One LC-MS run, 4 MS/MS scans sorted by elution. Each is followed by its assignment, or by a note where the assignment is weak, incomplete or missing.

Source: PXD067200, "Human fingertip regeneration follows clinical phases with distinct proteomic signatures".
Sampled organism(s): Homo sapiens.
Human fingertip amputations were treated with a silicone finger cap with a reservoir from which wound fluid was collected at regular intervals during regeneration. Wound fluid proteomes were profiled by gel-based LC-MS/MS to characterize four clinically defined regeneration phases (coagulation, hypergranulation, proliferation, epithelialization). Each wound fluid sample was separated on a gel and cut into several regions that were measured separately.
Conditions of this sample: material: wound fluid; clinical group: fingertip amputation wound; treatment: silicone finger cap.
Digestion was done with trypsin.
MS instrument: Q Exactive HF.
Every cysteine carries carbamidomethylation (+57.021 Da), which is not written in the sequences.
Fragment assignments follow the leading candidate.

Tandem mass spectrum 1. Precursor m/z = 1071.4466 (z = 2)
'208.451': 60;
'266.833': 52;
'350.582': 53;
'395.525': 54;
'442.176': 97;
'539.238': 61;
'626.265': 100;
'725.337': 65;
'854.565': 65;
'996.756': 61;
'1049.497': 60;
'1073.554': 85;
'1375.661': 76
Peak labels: 442.176 b3, 539.238 y4, 626.265 y5, 725.337 y6
Top hit: M(ox)FFTCGPNEAM(ox)VVSGFCR, weak, 60%
Neutral mass: 2140.879 Da

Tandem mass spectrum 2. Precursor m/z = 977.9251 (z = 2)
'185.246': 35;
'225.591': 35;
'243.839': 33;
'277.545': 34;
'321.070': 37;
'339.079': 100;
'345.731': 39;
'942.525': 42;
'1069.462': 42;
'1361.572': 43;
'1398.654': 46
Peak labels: 321.070 y2-18, 339.079 y2, 1069.462 y8, 1398.654 b11
Top hit: YGTCIYQGRLWAFCC, weak, 60%
Neutral mass: 1953.836 Da

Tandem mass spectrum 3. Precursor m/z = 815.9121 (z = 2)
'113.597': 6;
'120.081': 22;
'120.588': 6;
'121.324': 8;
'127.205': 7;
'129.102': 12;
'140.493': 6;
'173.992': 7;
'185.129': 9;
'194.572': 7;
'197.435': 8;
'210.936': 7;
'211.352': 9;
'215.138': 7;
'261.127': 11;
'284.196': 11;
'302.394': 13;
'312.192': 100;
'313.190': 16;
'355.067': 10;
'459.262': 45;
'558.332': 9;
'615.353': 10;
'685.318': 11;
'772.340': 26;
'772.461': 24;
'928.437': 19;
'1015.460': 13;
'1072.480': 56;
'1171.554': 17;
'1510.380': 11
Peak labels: 185.129 b2, 284.196 b3, 772.340 b7, 1015.460 b9, 1072.480 b10
Top hit: AIVEDDEKDGDKIAI, strong, 90%
Calculated mass: 1629.8097 Da | Error: -0.1 ppm | Matched intensity: 22% | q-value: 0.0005 | From protein: Protein phosphatase 1 regulatory subunit 17 (PPP1R17, O96001) | Protein's organism: Homo sapiens | Neutral mass: 1629.810 Da | Residues whose order the peaks leave open: A1-I2, E4-E7, K8-D9, D11-I15

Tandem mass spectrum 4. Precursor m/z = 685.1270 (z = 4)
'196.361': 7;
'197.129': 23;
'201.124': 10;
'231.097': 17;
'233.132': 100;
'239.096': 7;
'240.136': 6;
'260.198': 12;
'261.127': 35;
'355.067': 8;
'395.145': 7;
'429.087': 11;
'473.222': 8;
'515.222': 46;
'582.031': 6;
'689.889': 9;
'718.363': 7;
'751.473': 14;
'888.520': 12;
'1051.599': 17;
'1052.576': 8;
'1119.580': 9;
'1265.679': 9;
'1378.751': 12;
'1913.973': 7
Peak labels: 197.129 b2-64, 201.124 int(SI), 231.097 int(TE), 233.132 a2, 260.198 y2, 261.127 b2, 473.222 int(TELE), 515.222 int(DVYH), 689.889 y11^2+, 751.473 y6, 888.520 y7, 1051.599 y8, 1265.679 y10, 1378.751 y11
Top hit: M(ox)LTELEKALNSIIDVYHKYSLIK, strong, 90%
Calculated mass: 2736.4772 Da | Error: +0.6 ppm | Matched intensity: 80% | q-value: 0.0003 | From protein: Protein S100-A8 (S100A8, P05109) | Protein's organism: Homo sapiens | Neutral mass: 2736.479 Da | Residues whose order the peaks leave open: M1-L2, T3-I12, D14-V15, K18-L21, I22-K23